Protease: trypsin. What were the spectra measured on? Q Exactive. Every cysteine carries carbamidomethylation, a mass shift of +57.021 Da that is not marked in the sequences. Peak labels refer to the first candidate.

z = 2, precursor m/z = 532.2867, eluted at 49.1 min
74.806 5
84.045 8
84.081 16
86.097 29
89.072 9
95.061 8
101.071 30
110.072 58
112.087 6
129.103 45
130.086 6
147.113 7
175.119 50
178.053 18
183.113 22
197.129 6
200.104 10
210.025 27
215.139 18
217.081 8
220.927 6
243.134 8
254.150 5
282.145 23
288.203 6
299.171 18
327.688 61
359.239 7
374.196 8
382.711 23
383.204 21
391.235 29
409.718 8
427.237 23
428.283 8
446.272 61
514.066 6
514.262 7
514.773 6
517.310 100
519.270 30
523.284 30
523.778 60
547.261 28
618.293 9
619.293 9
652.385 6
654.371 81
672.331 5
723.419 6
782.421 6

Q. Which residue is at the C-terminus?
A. R = arginine.

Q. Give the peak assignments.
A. {"84.045": "a1", "86.097": "L/I immonium", "101.071": "Q immonium", "110.072": "H immonium", "112.087": "R-NH3 immonium", "175.119": "y1", "183.113": "a2", "200.104": "AQ internal", "254.150": "a3", "282.145": "b3", "288.203": "y2", "299.171": "VAQ internal", "327.688": "y6^2+", "359.239": "y3", "382.711": "y7-H2O^2+", "383.204": "y7-NH3^2+", "427.237": "y8^2+", "446.272": "y4", "517.310": "y5", "519.270": "a5", "523.284": "precursor-H2O^2+", "523.778": "precursor-NH3^2+", "547.261": "b5", "618.293": "b6", "654.371": "y6", "782.421": "y7"}

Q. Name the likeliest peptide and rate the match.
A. [Gln->pyro-Glu]-QVAQHASALR (prob. 99%)

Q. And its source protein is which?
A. Pyochelin synthetase PchF (pchF, Q9HWG4), residues 544 to 553.

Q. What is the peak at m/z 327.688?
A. Ion y6^2+ is the peak at m/z 327.688: the last 6 residues (HASALR), charge 2+.